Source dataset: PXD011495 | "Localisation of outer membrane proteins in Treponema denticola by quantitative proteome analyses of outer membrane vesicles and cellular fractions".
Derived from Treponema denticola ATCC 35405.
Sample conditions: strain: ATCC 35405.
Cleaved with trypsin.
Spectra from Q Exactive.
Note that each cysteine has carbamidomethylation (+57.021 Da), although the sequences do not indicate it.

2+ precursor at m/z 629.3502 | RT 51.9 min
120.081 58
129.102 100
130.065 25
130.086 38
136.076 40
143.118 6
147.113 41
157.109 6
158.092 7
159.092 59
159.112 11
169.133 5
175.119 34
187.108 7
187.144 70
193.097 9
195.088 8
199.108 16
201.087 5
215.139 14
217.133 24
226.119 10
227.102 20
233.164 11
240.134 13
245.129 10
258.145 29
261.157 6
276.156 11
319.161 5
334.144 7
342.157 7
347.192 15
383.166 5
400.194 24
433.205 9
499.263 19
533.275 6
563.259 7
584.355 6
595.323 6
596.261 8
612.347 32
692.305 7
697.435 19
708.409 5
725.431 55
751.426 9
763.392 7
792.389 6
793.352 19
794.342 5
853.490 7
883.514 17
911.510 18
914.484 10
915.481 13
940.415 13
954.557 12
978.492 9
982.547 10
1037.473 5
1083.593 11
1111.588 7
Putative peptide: RQDVILWAEK (0.99)
Calculated monoisotopic mass: 1256.6877 Da
Matched intensity: 49%
Backbone bonds with an ion: 7 of 9
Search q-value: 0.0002
Protein: TPR domain protein (TDE_1264, Q73N91)
Protein positions: 310-319
Precursor neutral mass: 1256.686 Da
Explained peaks: y1-H2O = 129.102; Imm-W = 159.092; b6 = 725.431; y1 = 147.113; y1-NH3 = 130.086; b5 = 612.347; y2-H2O = 258.145; b3 = 400.194; a6 = 697.435; b4 = 499.263; b7 = 911.510; a7 = 883.514; y3 = 347.192; a8 = 954.557; y9-H2O = 1083.593; y2 = 276.156; b8 = 982.547; b9 = 1111.588; a5 = 584.355; b5-NH3 = 595.323; y4 = 533.275; b6-NH3 = 708.409; b3-NH3 = 383.166